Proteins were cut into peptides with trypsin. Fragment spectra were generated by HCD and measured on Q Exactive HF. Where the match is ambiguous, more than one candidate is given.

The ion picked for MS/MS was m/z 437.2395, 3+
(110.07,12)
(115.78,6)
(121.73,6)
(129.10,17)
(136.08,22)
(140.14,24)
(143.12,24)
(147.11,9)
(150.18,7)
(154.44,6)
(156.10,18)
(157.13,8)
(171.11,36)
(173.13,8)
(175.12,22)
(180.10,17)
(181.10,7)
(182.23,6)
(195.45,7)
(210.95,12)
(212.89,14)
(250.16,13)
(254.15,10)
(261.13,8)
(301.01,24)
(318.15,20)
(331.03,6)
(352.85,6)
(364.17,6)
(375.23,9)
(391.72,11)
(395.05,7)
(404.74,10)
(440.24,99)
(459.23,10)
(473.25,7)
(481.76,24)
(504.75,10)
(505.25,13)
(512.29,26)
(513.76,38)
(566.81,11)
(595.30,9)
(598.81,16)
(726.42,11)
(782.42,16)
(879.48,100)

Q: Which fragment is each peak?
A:
879.48: y7
440.24: y7²⁺
513.76: y8²⁺
171.11: b2
512.29: y3
481.76: y8-CH4SO²⁺
143.12: a2
175.12: y1
318.15: internal-GIM(+15.99)
782.42: y6
598.81: y10²⁺
505.25: y8-NH3²⁺
110.07: immonium H
391.72: y6²⁺
566.81: y10-CH4SO²⁺
459.23: b9-H2O²⁺
375.23: y2
261.13: internal-IM(+15.99)

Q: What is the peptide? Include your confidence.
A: IGIM(+15.99)PGNVHK(+72.02)R 0.90

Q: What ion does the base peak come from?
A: That's y7 at m/z 879.48, in other words the last 7 residues (PGNVHKR), charge 1+.

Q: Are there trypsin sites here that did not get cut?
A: No.